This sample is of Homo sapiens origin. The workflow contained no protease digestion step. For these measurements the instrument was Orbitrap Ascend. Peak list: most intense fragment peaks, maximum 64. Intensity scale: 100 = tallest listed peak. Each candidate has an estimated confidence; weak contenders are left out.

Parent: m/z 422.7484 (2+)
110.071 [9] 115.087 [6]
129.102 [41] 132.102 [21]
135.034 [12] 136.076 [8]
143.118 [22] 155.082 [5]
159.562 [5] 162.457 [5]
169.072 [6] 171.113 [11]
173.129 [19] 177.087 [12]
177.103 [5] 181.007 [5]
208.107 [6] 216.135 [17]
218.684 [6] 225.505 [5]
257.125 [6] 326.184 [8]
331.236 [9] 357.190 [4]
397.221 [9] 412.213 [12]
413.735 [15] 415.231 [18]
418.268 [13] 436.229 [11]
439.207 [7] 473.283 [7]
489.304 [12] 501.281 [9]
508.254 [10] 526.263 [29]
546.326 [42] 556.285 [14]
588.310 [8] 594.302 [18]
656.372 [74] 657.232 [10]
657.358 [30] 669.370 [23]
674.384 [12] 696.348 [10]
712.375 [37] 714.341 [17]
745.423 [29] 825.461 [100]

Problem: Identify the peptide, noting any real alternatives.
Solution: VAQGASKAL
Posterior probability: 0.99

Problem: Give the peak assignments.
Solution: 132.102 y1; 143.118 a2; 171.113 b2; 257.125 int. AQG; 331.236 y3; 418.268 y4; 489.304 y5; 546.326 y6; 656.372 y7-H2O; 657.358 y7-NH3; 674.384 y7; 745.423 y8

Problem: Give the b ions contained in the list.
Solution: b2.

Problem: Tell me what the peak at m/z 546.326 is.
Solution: m/z 546.326 represents y6, namely the last 6 residues (GASKAL), charge 1+.

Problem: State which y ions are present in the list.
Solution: y1, y3, y4, y5, y6, y7 and y8.